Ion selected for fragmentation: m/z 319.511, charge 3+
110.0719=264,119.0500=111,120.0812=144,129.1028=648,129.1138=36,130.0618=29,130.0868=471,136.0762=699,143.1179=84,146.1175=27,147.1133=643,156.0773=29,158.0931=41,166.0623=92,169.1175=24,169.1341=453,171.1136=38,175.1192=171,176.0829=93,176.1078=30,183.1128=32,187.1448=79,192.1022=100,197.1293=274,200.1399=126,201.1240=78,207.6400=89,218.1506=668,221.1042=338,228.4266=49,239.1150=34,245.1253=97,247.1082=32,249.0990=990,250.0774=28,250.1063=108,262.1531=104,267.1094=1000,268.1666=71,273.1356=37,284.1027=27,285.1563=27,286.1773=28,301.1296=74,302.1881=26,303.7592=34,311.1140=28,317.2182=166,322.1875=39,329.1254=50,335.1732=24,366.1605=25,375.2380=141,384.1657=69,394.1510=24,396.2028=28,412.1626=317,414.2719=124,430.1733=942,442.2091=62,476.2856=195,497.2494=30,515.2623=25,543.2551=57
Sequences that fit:
1. EHYLPVAK, probability 0.99
PTMs: none
Chemical formula: C45H69N11O12
Intensity explained: 76%
Precursor neutral mass: 955.511 Da
Residues whose order the peaks leave open: E1-H2
Assigned peaks: 147.1133 is y1, 218.1506 is y2, 317.2182 is y3, 414.2719 is y4, 207.6400 is y4²⁺, 267.1094 is b2, 430.1733 is b3, 543.2551 is b4, 129.1028 is y1-H2O, 130.0868 is y1-NH3, 200.1399 is y2-H2O, 201.1240 is y2-NH3, 249.0990 is b2-H2O, 412.1626 is b3-H2O, 239.1150 is a2, 515.2623 is a4, 143.1179 is internal VA-CO, 169.1341 is internal PV-CO, 171.1136 is internal VA, 197.1293 is internal PV, 268.1666 is internal PVA, 273.1356 is internal HY-CO, 301.1296 is internal HY, 110.0719 is imm(H), 136.0762 is imm(Y)

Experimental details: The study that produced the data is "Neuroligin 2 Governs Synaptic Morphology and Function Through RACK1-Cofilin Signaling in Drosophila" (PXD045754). The sample is from Drosophila melanogaster. Conditions of this sample: extract: affinity pull-down. Peptides were produced with trypsin as the protease. Run on Q Exactive, fragmented with HCD.